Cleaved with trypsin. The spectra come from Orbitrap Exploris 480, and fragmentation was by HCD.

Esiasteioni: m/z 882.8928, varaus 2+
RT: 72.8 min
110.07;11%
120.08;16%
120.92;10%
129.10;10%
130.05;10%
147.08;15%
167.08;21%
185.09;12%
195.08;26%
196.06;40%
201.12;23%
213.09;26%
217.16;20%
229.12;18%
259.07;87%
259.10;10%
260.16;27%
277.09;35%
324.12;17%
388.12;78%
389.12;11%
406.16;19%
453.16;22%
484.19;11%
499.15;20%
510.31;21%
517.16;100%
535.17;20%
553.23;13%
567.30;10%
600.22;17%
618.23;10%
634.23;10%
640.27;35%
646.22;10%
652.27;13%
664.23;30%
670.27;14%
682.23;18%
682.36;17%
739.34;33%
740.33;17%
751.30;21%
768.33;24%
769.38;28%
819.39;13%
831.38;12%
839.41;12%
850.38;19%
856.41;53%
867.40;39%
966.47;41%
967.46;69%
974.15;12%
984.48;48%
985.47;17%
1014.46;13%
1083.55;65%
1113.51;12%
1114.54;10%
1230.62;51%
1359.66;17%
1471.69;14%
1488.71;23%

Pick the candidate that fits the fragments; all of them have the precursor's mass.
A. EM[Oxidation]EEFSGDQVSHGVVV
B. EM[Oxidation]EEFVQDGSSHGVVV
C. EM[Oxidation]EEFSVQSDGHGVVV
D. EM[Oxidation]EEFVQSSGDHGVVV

EM[Oxidation]EEFVQSSGDHGVVV, labeled D.

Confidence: 99%
Identified fragments:
- b4-H2O, 517.16
- b2-H2O, 259.07
- b3-H2O, 388.12
- y10-NH3, 967.46
- y11, 1083.55
- y9, 856.41
- y12, 1230.62
- y10, 984.48
- y10-H2O, 966.47
- b2, 277.09
- b5-H2O, 664.23
- y8, 769.38
- b2-CH4SO, 213.09
- y14, 1488.71
- y5, 510.31
- y2, 217.16
- b4, 535.17
- int(EEF), 406.16
- b5, 682.23
- y7, 682.36
- y13, 1359.66
- F immonium, 120.08
- y14-NH3, 1471.69
- H immonium, 110.07